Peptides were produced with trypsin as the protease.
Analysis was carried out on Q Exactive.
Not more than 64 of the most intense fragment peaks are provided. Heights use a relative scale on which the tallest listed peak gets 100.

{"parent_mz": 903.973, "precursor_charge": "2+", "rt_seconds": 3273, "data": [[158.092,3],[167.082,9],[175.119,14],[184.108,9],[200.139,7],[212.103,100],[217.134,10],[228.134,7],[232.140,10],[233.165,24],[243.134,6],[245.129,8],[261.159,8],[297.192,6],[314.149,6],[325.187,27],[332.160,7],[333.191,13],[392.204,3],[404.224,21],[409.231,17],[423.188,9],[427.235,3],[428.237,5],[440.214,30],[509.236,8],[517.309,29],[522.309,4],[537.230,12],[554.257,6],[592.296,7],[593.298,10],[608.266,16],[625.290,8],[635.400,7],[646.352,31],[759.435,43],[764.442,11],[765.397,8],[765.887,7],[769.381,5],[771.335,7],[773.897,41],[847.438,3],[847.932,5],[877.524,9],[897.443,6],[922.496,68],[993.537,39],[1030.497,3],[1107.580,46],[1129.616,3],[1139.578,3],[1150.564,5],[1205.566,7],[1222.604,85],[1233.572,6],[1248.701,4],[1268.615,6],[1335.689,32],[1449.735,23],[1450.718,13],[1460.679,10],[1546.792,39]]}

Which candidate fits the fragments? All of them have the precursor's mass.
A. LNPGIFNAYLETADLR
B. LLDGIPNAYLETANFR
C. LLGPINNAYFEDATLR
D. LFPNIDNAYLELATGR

Option D. The matched b and y ions number 4 for A, 2 for B, 2 for C and 17 for D.

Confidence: very strong, 99%
Peak annotations:
m/z 212.103: int(PN)
m/z 1222.604: y11
m/z 922.496: y8
m/z 1107.580: y10
m/z 759.435: y7
m/z 773.897: y14^2
m/z 993.537: y9
m/z 1546.792: y14
m/z 1335.689: y12
m/z 646.352: y6
m/z 440.214: int(PNID)
m/z 517.309: y5
m/z 325.187: int(PNI)
m/z 233.165: a2
m/z 1449.735: y13
m/z 404.224: y4
m/z 175.119: y1
m/z 333.191: y3
m/z 232.140: y2
m/z 217.134: int(FP-CO)
m/z 184.108: int(PN-CO)
m/z 245.129: int(FP)
m/z 625.290: int(PNIDNA)
m/z 261.159: b2
m/z 200.139: int(NI-CO)
m/z 228.134: int(NI)
m/z 554.257: int(PNIDN)
m/z 243.134: int(LE)
m/z 1030.497: b9-H2O
m/z 158.092: y1-NH3
m/z 847.438: y15^2